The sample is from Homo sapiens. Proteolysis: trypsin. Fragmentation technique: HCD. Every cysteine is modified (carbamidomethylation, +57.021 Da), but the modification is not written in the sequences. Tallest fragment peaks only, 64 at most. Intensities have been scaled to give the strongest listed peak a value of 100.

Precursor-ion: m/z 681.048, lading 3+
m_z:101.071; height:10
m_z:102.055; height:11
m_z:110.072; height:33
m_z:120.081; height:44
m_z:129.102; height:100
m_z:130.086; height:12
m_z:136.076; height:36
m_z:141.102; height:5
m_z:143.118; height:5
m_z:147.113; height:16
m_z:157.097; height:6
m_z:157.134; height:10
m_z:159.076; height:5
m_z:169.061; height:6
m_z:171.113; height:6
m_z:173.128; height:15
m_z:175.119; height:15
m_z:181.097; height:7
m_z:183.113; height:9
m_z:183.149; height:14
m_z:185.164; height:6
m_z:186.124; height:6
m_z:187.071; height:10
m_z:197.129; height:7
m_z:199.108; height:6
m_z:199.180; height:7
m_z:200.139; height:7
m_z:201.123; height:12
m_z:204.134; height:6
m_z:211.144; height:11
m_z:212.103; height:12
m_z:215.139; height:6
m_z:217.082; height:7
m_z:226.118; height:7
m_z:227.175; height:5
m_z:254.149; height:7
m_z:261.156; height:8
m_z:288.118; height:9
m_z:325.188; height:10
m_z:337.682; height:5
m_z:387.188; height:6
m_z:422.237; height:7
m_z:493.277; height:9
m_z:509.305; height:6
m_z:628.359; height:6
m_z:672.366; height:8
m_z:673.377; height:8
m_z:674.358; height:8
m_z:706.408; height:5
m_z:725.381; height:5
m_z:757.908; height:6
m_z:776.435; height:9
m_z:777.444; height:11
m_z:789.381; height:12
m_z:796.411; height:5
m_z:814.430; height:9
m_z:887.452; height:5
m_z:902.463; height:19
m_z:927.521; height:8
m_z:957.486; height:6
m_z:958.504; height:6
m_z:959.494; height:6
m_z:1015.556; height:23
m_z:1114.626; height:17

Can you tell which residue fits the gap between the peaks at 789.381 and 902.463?
A residue mass of 113.084, that of leucine or isoleucine (L/I), matches the observed gap of 113.082.

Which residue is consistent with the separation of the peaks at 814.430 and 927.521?
Gap 113.091: leucine or isoleucine (L/I), residue mass 113.084.

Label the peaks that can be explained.
147.113 is y1, 204.134 is y2, 261.156 is y3, 674.358 is y6, 337.682 is y6^2, 789.381 is y7, 902.463 is y8, 1015.556 is y9, 1114.626 is y10, 757.908 is y14^2, 187.071 is b2, 628.359 is b6, 814.430 is b8, 927.521 is b9, 129.102 is y1-H2O, 130.086 is y1-NH3, 186.124 is y2-H2O, 169.061 is b2-H2O, 509.305 is b5-H2O, 725.381 is b7-H2O, 796.411 is b8-H2O, 102.055 is a1, 159.076 is a2, 288.118 is int TDA, 387.188 is int VTDA, 101.071 is imm Q

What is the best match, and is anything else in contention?
EGLKVTDAIVLLDREQGGK
Est. probability: 0.99
Competing matches: nothing close